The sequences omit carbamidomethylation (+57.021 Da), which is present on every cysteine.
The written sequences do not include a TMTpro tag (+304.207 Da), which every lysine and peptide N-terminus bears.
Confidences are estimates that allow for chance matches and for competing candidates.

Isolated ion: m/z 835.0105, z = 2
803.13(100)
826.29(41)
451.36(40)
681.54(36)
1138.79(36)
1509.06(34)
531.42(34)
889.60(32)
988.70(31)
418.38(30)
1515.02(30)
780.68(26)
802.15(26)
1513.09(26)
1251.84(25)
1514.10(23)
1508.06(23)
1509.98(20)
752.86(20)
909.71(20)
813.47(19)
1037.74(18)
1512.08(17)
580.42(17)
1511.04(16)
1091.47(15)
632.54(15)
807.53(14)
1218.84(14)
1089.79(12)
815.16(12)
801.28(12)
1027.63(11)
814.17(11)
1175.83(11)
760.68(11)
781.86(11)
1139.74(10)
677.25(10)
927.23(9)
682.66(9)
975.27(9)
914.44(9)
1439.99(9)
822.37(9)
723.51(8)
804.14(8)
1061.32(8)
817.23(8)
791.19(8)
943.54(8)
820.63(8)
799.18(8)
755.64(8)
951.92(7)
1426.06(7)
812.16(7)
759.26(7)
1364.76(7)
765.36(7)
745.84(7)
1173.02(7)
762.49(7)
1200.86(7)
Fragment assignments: {"y1": 451.36, "y2": 580.42, "y3": 681.54, "y4": 780.68, "y5": 909.71, "y6": 1037.74, "y7": 1138.79, "y8": 1251.84, "b1": 418.38, "b2": 531.42, "b3": 632.54, "b4": 760.68, "b5": 889.60, "b6": 988.70, "b7": 1089.79, "b8": 1218.84, "y4-H2O": 762.49, "b8-H2O": 1200.86, "parent-H2O^2": 826.29, "y3+i": 682.66, "y4+i": 781.86, "y7+i": 1139.74}
Sequences that fit:
  LLTQEVTEK - 0.99
PTMs: only the fixed ones; Elemental formula: C62[13C]14H131N13[15N]4O23; Calculated monoisotopic mass: 1667.9955 Da; Precursor error: +6.6 ppm; Matched intensity: 44%; Cleavages seen: 8 of 8; From protein: Suppressor APC domain-containing protein 2 (SAPCD2, Q86UD0)

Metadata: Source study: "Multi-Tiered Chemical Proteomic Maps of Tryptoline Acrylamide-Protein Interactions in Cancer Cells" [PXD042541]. The analysed material came from Homo sapiens. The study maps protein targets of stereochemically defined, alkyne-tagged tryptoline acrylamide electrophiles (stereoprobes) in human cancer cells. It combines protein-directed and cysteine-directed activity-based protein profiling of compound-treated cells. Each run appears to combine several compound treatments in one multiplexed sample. Recorded for this sample: strain: Ramos; material: cells. The protease here was trypsin. The technique used to fragment the peptides was CID. Fragment masses are of low resolution, good to about 0.5 m/z.